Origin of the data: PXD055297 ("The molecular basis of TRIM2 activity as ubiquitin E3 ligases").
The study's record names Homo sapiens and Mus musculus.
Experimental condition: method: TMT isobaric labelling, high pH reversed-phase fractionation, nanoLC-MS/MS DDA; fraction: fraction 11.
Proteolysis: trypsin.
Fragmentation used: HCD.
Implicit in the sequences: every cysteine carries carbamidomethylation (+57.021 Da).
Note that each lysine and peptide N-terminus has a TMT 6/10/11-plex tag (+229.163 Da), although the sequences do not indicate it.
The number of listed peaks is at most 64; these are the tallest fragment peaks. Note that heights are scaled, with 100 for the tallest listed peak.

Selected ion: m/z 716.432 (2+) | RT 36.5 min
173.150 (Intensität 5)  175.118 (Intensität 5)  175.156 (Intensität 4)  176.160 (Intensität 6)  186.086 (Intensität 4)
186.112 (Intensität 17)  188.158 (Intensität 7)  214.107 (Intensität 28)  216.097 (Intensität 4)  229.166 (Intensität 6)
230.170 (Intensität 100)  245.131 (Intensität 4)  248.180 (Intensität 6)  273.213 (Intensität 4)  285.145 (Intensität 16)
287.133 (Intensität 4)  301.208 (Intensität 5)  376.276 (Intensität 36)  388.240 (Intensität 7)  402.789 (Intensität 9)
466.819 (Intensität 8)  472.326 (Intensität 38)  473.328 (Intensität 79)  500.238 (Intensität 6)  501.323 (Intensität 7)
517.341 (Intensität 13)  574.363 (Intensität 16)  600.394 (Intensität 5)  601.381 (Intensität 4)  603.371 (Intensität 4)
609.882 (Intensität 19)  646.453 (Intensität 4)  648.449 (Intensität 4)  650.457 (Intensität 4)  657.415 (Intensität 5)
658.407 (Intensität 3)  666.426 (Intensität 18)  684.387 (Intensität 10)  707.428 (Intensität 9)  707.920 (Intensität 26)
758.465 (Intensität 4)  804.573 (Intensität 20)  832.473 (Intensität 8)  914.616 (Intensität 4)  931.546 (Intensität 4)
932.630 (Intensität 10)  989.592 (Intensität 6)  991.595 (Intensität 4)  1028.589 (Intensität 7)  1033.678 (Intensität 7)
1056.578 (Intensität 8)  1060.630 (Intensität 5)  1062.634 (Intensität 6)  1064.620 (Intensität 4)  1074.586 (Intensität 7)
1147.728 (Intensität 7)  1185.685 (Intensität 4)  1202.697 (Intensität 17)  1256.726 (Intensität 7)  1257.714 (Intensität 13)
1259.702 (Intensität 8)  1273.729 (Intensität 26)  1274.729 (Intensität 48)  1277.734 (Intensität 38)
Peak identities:
376.276  y1
473.328  y2
832.473  y6
931.546  y7
301.208  b1
388.240  b2
501.323  b3
600.394  b4
657.415  b5
1056.578  b9
273.213  a1
1028.589  a9
707.428  precursor-H2O^2
707.920  precursor-NH3^2
230.170  intact tag
Top candidate: ASLVGQSSPK, 99%
PTMs: only the fixed ones
Formula: C57[13C]8H112N14[15N]2O19
Calculated mass: 1430.8499 Da
Matched intensity: 37%
Backbone bonds with an ion: 7 of 9
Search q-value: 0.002
From protein: Nucleolar protein 58 (Nop58, Q6DFW4)
Location: 344-353
Taxon: Mus musculus
Observed mass: 1430.849 Da
Peptide ends: one end was not made by the enzyme